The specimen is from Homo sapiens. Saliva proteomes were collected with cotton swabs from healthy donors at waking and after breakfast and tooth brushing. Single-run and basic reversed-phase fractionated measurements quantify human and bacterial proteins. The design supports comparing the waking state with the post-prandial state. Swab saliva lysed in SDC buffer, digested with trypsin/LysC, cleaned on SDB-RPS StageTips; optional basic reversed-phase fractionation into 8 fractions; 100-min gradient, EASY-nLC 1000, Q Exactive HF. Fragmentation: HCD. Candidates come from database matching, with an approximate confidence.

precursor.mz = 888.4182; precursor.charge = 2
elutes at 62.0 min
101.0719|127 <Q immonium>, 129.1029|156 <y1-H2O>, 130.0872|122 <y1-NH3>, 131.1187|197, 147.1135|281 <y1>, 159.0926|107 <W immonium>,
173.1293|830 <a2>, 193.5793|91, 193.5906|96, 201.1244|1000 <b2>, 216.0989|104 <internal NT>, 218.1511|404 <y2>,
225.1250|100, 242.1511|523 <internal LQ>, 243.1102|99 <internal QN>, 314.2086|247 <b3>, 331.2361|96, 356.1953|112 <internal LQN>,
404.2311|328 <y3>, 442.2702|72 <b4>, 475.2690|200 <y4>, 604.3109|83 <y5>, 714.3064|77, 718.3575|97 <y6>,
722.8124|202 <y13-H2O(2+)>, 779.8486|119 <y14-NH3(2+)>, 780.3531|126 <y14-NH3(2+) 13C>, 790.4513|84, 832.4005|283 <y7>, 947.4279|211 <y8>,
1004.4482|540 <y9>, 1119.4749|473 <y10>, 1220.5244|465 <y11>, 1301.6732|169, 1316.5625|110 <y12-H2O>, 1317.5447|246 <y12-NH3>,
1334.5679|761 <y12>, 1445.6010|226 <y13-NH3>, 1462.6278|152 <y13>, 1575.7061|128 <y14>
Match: TVLQNTDGN(+0.98)NNEAWAK
Match probability: 0.95
PTMs: deamidation on N9 | Calculated mass: 1774.8122 Da | Precursor mass error: +5.4 ppm | Matched intensity: 91% | Protein: Lactotransferrin (LTF, P02788) | Precursor neutral mass: 1774.822 Da